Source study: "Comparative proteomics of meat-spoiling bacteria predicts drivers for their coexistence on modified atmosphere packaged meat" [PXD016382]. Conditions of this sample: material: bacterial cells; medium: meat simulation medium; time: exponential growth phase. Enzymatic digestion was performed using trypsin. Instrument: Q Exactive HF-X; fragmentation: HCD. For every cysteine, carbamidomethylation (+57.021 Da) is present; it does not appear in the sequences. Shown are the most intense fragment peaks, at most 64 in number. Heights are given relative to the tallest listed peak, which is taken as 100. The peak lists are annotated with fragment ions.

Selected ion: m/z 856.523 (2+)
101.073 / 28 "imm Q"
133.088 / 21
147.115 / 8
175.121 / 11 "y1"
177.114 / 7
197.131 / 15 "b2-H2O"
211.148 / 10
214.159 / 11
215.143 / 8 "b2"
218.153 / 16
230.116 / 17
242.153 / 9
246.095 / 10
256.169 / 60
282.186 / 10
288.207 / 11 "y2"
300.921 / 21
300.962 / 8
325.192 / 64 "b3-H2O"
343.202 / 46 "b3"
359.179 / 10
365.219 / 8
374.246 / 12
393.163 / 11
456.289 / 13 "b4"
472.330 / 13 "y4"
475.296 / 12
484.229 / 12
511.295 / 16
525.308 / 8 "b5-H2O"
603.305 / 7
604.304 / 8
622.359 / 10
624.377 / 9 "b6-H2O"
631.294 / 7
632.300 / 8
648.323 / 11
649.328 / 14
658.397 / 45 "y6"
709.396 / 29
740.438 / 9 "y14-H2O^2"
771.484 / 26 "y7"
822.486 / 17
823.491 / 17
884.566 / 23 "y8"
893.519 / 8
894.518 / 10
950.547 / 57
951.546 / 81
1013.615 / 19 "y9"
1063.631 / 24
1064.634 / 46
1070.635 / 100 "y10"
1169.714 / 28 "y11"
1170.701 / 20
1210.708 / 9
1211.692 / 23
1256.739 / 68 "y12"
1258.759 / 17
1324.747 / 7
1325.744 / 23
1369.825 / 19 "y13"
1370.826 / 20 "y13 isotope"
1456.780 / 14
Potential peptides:
- ITQISVGELLGEAILR	high
Modifications: none
Bond coverage: 12 of 15
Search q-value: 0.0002
Protein's organism: Brochothrix thermosphacta
Neutral mass: 1711.031 Da
Order taken from the database: I1-T2, G11-E12, A13-I14